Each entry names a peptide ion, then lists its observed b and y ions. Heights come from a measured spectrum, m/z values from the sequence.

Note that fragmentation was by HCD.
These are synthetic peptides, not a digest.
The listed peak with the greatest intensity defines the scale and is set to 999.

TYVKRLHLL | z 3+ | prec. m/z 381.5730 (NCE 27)
439.800 Th / 999 [y7²⁺], 521.332 Th / 777 [y8²⁺], 449.767 Th / 508 [b7²⁺], 506.309 Th / 344 [b8²⁺]
132.102 Th / 227 [y1], 245.186 Th / 162 [y2], 265.118 Th / 117 [b2], 779.525 Th / 111 [y6]
390.266 Th / 109 [y6²⁺], 364.187 Th / 69 [b3], 382.245 Th / 65 [y3], 651.430 Th / 56 [y5]
878.593 Th / 19 [y7], 898.526 Th / 14 [b7], 495.329 Th / 13 [y4]

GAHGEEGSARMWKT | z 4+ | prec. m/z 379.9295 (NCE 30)
120.066 Th / 999 [y1], 452.189 Th / 602 [b5], 266.125 Th / 506 [b3], 468.740 Th / 491 [y8²⁺]
396.713 Th / 436 [y6²⁺], 323.146 Th / 407 [b4], 440.229 Th / 317 [y7²⁺], 248.160 Th / 261 [y2]
129.066 Th / 132 [b2], 463.551 Th / 69 [y12³⁺], 417.864 Th / 60 [y11³⁺], 226.598 Th / 45 [b5²⁺]
133.566 Th / 36 [b3²⁺]

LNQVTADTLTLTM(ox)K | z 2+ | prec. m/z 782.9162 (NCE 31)
356.193 Th / 999 [b3], 1110.571 Th / 936 [y10], 228.134 Th / 547 [b2], 395.196 Th / 369 [y3]
609.328 Th / 342 [y5], 1009.523 Th / 341 [y9], 938.486 Th / 305 [y8], 1209.640 Th / 301 [y11]
508.280 Th / 188 [y4], 823.459 Th / 186 [y7], 294.148 Th / 182 [y2], 455.261 Th / 159 [b4]
722.412 Th / 104 [y6], 1337.698 Th / 60 [y12], 147.113 Th / 48 [y1], 556.309 Th / 41 [b5]
627.346 Th / 24 [b6], 843.421 Th / 8 [b8], 726.374 Th / 7 [y13²⁺]

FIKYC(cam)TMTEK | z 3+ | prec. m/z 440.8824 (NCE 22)
530.744 Th / 999 [y8²⁺], 587.286 Th / 662 [y9²⁺], 377.203 Th / 133 [y3], 508.244 Th / 129 [y4]
147.113 Th / 119 [y1], 261.160 Th / 104 [b2], 932.385 Th / 103 [y7], 609.291 Th / 93 [y5]
466.696 Th / 75 [y7²⁺], 407.202 Th / 45 [b6²⁺], 769.322 Th / 35 [y6], 389.255 Th / 34 [b3]
813.396 Th / 27 [b6], 356.678 Th / 26 [b5²⁺], 712.349 Th / 18 [b5]

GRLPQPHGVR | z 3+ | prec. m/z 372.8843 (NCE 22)
565.320 Th / 999 [y5], 552.325 Th / 715 [b5], 283.164 Th / 670 [y5²⁺], 331.209 Th / 595 [y3]
468.268 Th / 384 [y4], 327.214 Th / 321 [b3], 276.666 Th / 234 [b5²⁺], 393.722 Th / 196 [b7²⁺]
395.720 Th / 97 [y7²⁺], 452.262 Th / 92 [y8²⁺], 234.638 Th / 76 [y4²⁺], 212.637 Th / 63 [b4²⁺]
175.119 Th / 59 [y1], 325.193 Th / 57 [b6²⁺], 214.130 Th / 57 [b2], 424.267 Th / 55 [b4]
422.233 Th / 30 [b8²⁺], 471.767 Th / 24 [b9²⁺], 693.379 Th / 14 [y6], 274.187 Th / 14 [y2]
347.193 Th / 7 [y6²⁺]

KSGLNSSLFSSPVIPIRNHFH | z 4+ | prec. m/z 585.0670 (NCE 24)
615.349 Th / 999 [y10²⁺], 702.381 Th / 810 [y12²⁺], 775.915 Th / 499 [y13²⁺], 787.431 Th / 478 [b8]
658.865 Th / 372 [y11²⁺], 410.568 Th / 290 [y10³⁺], 584.318 Th / 242 [y15³⁺], 674.347 Th / 226 [b7]
156.077 Th / 190 [y1], 920.485 Th / 112 [y7], 439.579 Th / 108 [y11³⁺], 934.499 Th / 103 [b9]
832.457 Th / 82 [y14²⁺], 511.269 Th / 74 [b10²⁺], 517.612 Th / 72 [y13³⁺], 467.753 Th / 61 [b9²⁺]
517.288 Th / 59 [y8²⁺], 460.746 Th / 58 [y7²⁺], 757.914 Th / 48 [b15²⁺], 337.677 Th / 47 [b7²⁺]
394.219 Th / 44 [b8²⁺], 1108.563 Th / 38 [b11], 587.315 Th / 37 [b6], 566.822 Th / 37 [y9²⁺]
1021.531 Th / 27 [b10], 303.145 Th / 27 [y2], 554.785 Th / 20 [b11²⁺], 468.590 Th / 18 [y12³⁺]

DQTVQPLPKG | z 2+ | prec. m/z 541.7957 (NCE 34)
301.187 Th / 999 [y3], 511.324 Th / 609 [y5], 244.093 Th / 539 [b2], 839.499 Th / 420 [y8]
738.451 Th / 179 [y7], 345.140 Th / 174 [b3], 204.134 Th / 110 [y2], 639.382 Th / 68 [y6]
414.271 Th / 67 [y4], 444.209 Th / 24 [b4], 572.267 Th / 13 [b5], 782.404 Th / 12 [b7]
669.320 Th / 5 [b6], 320.195 Th / 3 [y6²⁺]

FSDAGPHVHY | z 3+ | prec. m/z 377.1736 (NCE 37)
319.140 Th / 999 [y2], 182.081 Th / 301 [y1], 326.664 Th / 281 [y5²⁺], 355.174 Th / 270 [y6²⁺]
418.208 Th / 229 [y3], 555.267 Th / 200 [y4], 652.320 Th / 137 [y5], 278.137 Th / 112 [y4²⁺]
709.342 Th / 108 [y6], 390.693 Th / 100 [y7²⁺], 780.379 Th / 63 [y7], 448.206 Th / 24 [y8²⁺]
895.406 Th / 15 [y8], 350.135 Th / 13 [b3]

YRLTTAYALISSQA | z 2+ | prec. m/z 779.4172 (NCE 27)
1053.573 Th / 999 [b9], 1166.657 Th / 986 [b10], 940.489 Th / 525 [b8], 527.290 Th / 424 [b9²⁺]
218.114 Th / 405 [y2], 392.178 Th / 332 [y4], 470.748 Th / 319 [b8²⁺], 1253.689 Th / 304 [b11]
305.146 Th / 260 [y3], 869.452 Th / 223 [b7], 1340.721 Th / 209 [b12], 583.832 Th / 188 [b10²⁺]
505.262 Th / 187 [y5], 627.348 Th / 175 [b11²⁺], 618.346 Th / 154 [y6], 706.388 Th / 129 [b6]
435.229 Th / 43 [b7²⁺], 635.351 Th / 42 [b5], 534.303 Th / 36 [b4], 689.383 Th / 35 [y7]
320.172 Th / 28 [b2], 852.446 Th / 24 [y8], 433.256 Th / 18 [b3], 734.893 Th / 17 [b13²⁺]
670.864 Th / 15 [b12²⁺]

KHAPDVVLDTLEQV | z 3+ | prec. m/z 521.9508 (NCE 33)
538.790 Th / 999 [b10²⁺], 118.086 Th / 684 [y1], 488.267 Th / 422 [b9²⁺], 488.271 Th / 422 [y4]
648.346 Th / 315 [b6], 747.415 Th / 309 [b7], 595.332 Th / 304 [b11²⁺], 246.145 Th / 270 [y2]
659.854 Th / 250 [b12²⁺], 1076.573 Th / 228 [b10], 374.211 Th / 195 [b7²⁺], 860.499 Th / 176 [b8]
430.753 Th / 171 [b8²⁺], 337.198 Th / 151 [b3], 975.526 Th / 127 [b9], 324.677 Th / 99 [b6²⁺]
549.278 Th / 70 [b5], 266.161 Th / 65 [b2], 275.143 Th / 62 [b5²⁺], 1189.658 Th / 55 [b11]
723.883 Th / 52 [b13²⁺], 589.319 Th / 38 [y5], 817.430 Th / 31 [y7]

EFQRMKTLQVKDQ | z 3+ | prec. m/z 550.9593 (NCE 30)
147.076 Th / 999 [y1], 617.325 Th / 732 [y5], 489.267 Th / 596 [y4], 820.413 Th / 595 [b6]
390.198 Th / 503 [y3], 631.340 Th / 502 [b10²⁺], 461.234 Th / 491 [b7²⁺], 695.387 Th / 455 [b11²⁺]
752.901 Th / 453 [b12²⁺], 687.880 Th / 394 [y11²⁺], 730.409 Th / 365 [y6], 831.457 Th / 244 [y7]
692.318 Th / 199 [b5], 517.776 Th / 184 [b8²⁺], 365.708 Th / 174 [y6²⁺], 581.805 Th / 173 [b9²⁺]
761.414 Th / 162 [y12²⁺], 262.103 Th / 158 [y2], 561.278 Th / 146 [b4], 277.118 Th / 98 [b2]
921.461 Th / 95 [b7], 410.710 Th / 94 [b6²⁺], 623.850 Th / 76 [y10²⁺], 405.177 Th / 53 [b3]

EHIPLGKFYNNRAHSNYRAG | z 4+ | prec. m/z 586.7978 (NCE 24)
655.666 Th / 999 [y17³⁺], 693.361 Th / 325 [y18³⁺], 380.193 Th / 186 [b3], 267.109 Th / 160 [b2]
785.369 Th / 86 [y13²⁺], 711.835 Th / 56 [y12²⁺], 877.927 Th / 39 [y15²⁺], 523.915 Th / 39 [y13³⁺]
630.303 Th / 35 [y11²⁺], 585.620 Th / 34 [y15³⁺], 623.315 Th / 29 [y16³⁺], 934.469 Th / 20 [y16²⁺]
147.076 Th / 17 [y2]

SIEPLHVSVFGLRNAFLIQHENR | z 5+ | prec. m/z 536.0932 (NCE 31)
201.123 Th / 999 [b2], 555.263 Th / 992 [y4], 683.322 Th / 823 [y5], 634.343 Th / 791 [y16³⁺]
713.052 Th / 756 [y18³⁺], 775.428 Th / 688 [b14²⁺], 667.366 Th / 584 [y17³⁺], 776.430 Th / 479 [b7]
784.426 Th / 401 [y13²⁺], 418.204 Th / 393 [y3], 796.406 Th / 360 [y6], 278.135 Th / 294 [y4²⁺]
951.011 Th / 258 [y16²⁺], 289.162 Th / 252 [y2], 572.309 Th / 224 [y14³⁺], 517.288 Th / 196 [b14³⁺]
605.332 Th / 174 [y15³⁺], 342.165 Th / 167 [y5²⁺], 175.119 Th / 165 [y1], 857.960 Th / 157 [y14²⁺]
677.362 Th / 143 [b6], 750.747 Th / 139 [y19³⁺], 1000.545 Th / 117 [y17²⁺], 398.707 Th / 110 [y6²⁺]
504.279 Th / 96 [y12³⁺], 432.235 Th / 88 [b8²⁺], 540.303 Th / 81 [b5], 479.273 Th / 64 [b13³⁺]

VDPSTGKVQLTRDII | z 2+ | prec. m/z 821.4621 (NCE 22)
714.414 Th / 999 [y13²⁺], 755.915 Th / 114 [b14²⁺], 699.373 Th / 45 [b13²⁺], 771.928 Th / 25 [y14²⁺]
858.504 Th / 23 [y7], 957.573 Th / 17 [y8], 784.420 Th / 15 [b8], 1142.689 Th / 14 [y10]
641.859 Th / 13 [b12²⁺], 622.372 Th / 13 [y11²⁺], 617.362 Th / 10 [y5], 730.446 Th / 9 [y6]
1243.737 Th / 8 [y11]